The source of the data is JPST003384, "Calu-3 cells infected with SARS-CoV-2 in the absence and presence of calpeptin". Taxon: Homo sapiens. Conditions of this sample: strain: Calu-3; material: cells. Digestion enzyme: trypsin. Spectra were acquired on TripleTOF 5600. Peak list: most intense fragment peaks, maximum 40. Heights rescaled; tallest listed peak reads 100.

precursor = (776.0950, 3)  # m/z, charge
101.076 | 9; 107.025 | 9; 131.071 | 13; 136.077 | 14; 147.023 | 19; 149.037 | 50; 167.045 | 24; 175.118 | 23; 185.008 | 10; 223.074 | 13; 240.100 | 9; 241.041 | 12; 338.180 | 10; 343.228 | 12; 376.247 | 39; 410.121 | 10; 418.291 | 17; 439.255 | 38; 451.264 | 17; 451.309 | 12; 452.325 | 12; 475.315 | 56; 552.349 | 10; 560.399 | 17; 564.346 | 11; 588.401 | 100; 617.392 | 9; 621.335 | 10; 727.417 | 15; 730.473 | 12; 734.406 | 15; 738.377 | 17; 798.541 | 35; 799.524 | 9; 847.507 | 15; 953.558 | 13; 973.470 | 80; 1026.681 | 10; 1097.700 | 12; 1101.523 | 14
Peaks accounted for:
mz,ion
175.118,y1
338.180,y2
451.264,y3
564.346,y4
727.417,y5
973.470,y7
1101.523,y8
376.247,b1
475.315,b2
588.401,b3
798.541,b5
1097.700,b8
560.399,a3
410.121,internal-PC(mmts)Y
439.255,internal-PLLD
136.077,Y immonium
Peptide matches:
#1 (itraq8)-AVLPLLDAQQPC(mmts)YLLYR (confidence 99%)
Molecular formula: C100[13C]7H172N25[15N]O27S2
Theoretical neutral mass: 2325.2532 Da
Precursor error: +4.3 ppm
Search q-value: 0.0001
Measured neutral mass: 2325.263 Da
Order not shown by the fragments: P4-L5, L6-A8, P11-C12